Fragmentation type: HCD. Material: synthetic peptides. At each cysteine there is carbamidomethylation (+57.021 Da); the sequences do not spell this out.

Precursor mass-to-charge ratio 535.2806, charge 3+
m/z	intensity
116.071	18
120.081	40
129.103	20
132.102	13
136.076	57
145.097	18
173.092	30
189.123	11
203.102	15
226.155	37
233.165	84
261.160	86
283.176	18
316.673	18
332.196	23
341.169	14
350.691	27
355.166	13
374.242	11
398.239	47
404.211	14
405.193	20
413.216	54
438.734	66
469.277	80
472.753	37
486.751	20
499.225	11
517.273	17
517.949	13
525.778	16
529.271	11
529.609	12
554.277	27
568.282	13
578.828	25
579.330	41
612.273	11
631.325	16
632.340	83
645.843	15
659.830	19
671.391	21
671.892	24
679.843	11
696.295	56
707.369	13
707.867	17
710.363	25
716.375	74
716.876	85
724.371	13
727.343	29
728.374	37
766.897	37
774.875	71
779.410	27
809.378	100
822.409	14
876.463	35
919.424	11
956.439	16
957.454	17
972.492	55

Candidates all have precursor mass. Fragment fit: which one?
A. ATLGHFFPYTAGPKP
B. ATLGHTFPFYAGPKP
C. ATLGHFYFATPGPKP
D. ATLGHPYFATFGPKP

Option B. Tally of matched b and y ions: 9 for A, 18 for B, 7 for C and 7 for D.

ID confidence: confident
Fragment matches:
m/z 716.88: y13 2+ isotope
m/z 632.34: y6
m/z 469.28: y5
m/z 716.38: y13 2+
m/z 438.73: y8 2+
m/z 136.08: imm Y
m/z 972.49: b9
m/z 413.22: b8 2+
m/z 398.24: y4
m/z 120.08: imm F
m/z 728.37: b7
m/z 766.90: y14 2+
m/z 226.16: y2-H2O
m/z 876.46: y8
m/z 173.09: b2
m/z 779.41: y7
m/z 554.28: y10-NH3 2+
m/z 710.36: b7-H2O
m/z 486.75: b9 2+
m/z 659.83: y12 2+
m/z 145.10: a2
m/z 283.18: int GPK
m/z 116.07: y1
m/z 316.67: y6 2+
m/z 707.87: y13-NH3 2+
m/z 631.33: y11 2+
m/z 404.21: b8-H2O 2+
m/z 568.28: b10 2+
m/z 707.37: y13-H2O 2+
m/z 529.61: precursor-NH3 3+
m/z 529.27: precursor-H2O 3+